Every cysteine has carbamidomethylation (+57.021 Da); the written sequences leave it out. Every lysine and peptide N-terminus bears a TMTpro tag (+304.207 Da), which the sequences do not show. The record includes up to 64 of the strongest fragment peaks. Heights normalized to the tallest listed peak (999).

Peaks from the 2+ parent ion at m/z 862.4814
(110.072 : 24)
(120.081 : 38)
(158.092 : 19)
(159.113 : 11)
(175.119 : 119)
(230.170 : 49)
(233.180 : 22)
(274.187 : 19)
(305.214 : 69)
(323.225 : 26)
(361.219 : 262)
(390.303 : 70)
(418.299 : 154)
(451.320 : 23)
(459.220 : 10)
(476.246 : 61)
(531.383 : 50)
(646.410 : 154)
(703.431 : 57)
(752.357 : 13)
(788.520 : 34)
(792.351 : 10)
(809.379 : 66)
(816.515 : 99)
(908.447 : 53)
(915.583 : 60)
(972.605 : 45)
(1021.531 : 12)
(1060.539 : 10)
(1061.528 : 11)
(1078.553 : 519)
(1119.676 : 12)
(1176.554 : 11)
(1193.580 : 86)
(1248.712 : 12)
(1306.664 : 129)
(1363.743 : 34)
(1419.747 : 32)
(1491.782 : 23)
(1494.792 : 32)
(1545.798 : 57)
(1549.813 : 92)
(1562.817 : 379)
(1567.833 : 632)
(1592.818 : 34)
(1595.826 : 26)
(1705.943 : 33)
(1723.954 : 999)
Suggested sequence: LLDGIVGFEDSVR (0.99)
Modifications: only the fixed ones
Theoretical neutral mass: 1722.9477 Da
Protein: Eukaryotic translation initiation factor 3 subunit K (EIF3K, A0A9F2NHW1)
Protein positions: 127-139
Taxon: Python bivittatus
Observed mass: 1722.948 Da
Stretches of unproven order: none
Peak labels: 120.081: imm F, 158.092: y1-NH3, 175.119: y1, 274.187: y2, 305.214: intact tag, 361.219: y3, 390.303: a1, 418.299: b1, 459.220: y4-NH3, 476.246: y4, 531.383: b2, 646.410: b3, 703.431: b4, 752.357: y6, 788.520: a5, 792.351: y7-NH3, 809.379: y7, 816.515: b5, 908.447: y8, 915.583: b6, 972.605: b7, 1021.531: y9, 1060.539: y10-H2O, 1061.528: y10-NH3, 1078.553: y10, 1119.676: b8, 1176.554: y11-NH3, 1193.580: y11, 1248.712: b9, 1306.664: y12, 1363.743: b10, 1723.954: precursor

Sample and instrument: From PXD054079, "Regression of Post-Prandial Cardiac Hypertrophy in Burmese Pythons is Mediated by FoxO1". The sample comes from Python bivittatus. Sample conditions: material: heart ventricle tissue; mixed: pooled feeding timepoints (TMT multiplex). Enzymatic digestion was performed using trypsin. The spectra were recorded on Q Exactive HF-X. Peaks come from MaxQuant's processed lists, in which most multiply charged fragments are given as 1+.